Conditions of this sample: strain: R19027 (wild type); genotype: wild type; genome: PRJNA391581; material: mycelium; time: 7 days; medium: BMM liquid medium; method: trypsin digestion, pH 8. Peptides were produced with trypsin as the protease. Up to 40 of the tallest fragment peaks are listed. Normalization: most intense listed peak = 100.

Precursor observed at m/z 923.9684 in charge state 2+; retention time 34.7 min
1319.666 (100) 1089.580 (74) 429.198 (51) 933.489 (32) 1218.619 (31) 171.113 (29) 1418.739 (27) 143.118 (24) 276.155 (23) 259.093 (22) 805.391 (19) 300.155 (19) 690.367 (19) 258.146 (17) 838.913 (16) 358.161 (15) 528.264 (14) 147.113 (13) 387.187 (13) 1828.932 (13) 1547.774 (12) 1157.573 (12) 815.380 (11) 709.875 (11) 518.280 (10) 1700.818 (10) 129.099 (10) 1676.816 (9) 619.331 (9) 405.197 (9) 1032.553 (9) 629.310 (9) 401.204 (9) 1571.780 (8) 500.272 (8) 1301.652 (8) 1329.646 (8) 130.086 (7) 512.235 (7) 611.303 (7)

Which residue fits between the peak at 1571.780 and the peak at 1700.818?
It works out to 129.038, which fits glutamate (E) (residue mass 129.043).

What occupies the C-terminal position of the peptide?
Lysine, i.e. K.

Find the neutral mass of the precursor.
1845.922 Da, obtained as 2 × (m/z − 1.00728).

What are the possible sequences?
AVEEVTEGVKDATLEEK [confident]

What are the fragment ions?
y1-NH3 (130.086); a2 (143.118); y1 (147.113); b2 (171.113); y2-H2O (258.146); EE internal (259.093); y2 (276.155); b3 (300.155); VEE internal (358.161); y3-H2O (387.187); a4 (401.204); y3 (405.197); b4 (429.198); y4-H2O (500.272); y4 (518.280); b5 (528.264); b6-H2O (611.303); y5 (619.331); b6 (629.310); y6 (690.367); y13++ (709.875); y7 (805.391); b8 (815.380); y15++ (838.913); y8 (933.489); y9 (1032.553); y10 (1089.580); b11 (1157.573); y11 (1218.619); y12-H2O (1301.652); y12 (1319.666); b13 (1329.646); y13 (1418.739); y14 (1547.774); b15 (1571.780); y15 (1676.816); b16 (1700.818)